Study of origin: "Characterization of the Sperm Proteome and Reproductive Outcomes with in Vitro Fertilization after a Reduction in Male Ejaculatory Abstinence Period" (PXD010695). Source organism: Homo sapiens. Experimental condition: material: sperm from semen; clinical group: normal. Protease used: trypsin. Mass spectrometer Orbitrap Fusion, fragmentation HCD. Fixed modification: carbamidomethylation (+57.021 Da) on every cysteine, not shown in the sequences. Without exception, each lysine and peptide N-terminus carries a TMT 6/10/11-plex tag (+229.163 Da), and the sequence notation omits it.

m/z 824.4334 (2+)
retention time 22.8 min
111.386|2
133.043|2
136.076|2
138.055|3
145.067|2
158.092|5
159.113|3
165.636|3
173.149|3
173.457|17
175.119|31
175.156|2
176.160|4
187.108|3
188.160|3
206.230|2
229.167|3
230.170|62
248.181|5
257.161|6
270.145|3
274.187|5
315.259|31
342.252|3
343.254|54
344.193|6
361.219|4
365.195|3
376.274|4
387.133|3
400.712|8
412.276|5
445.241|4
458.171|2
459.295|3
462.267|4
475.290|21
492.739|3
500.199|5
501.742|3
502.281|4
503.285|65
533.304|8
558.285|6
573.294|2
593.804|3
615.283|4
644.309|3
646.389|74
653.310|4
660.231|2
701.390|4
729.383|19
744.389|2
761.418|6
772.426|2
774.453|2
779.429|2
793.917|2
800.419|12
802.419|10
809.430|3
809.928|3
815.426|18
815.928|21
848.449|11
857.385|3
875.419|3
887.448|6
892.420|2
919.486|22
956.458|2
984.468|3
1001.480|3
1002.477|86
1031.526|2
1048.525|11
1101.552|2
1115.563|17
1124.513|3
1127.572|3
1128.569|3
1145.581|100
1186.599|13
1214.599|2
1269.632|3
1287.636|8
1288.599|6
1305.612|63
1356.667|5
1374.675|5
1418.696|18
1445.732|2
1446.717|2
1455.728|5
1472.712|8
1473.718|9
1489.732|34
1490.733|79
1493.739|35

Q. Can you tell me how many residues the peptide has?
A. It has 13 residues.

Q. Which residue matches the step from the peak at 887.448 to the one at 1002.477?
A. Delta = 115.029; match: aspartate (D) (residue mass 115.027).

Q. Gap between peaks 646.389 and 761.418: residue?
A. Observed 115.029, residue mass 115.027, matched to aspartate (D).

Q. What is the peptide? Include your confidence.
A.
1) LCPEASDIATSVR (prob. 0.99)

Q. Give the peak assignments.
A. 1145.581: y11, 1002.477: b7, 646.389: y6, 503.285: b2, 1305.612: y12, 230.170: tag ion, 343.254: b1, 175.119: y1, 315.259: a1, 919.486: y9, 475.290: a2, 815.928: parent-H2O++ isotope, 729.383: b4, 815.426: parent-H2O++, 1115.563: b8, 1186.599: b9, 800.419: b5, 848.449: y8, 1048.525: y10, 533.304: y5, 1287.636: b10, 761.418: y7, 887.448: b6, 344.193: y3-NH3, 257.161: y2-NH3, 1356.667: b11-H2O, 274.187: y2, 500.199: internal PEASD, 1455.728: b12-H2O, 1374.675: b11, 158.092: y1-NH3, 361.219: y3, 653.310: y12++, 462.267: y4, 445.241: y4-NH3, 701.390: a4, 387.133: internal CPE, 1128.569: y11-H2O isotope, 1127.572: y11-H2O, 187.108: internal SV, 984.468: b7-H2O, 644.309: y12-H2O++, 159.113: internal SV-CO, 1269.632: b10-H2O, 744.389: y7-NH3, 458.171: internal CPEA, 133.043: imm(C(cam)), 573.294: y11++, 772.426: a5

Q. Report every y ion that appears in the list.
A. y1, y2, y3, y4, y5, y6, y7, y8, y9, y10, y11 and y12.

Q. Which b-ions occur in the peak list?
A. b1, b2, b4, b5, b6, b7, b8, b9, b10 and b11.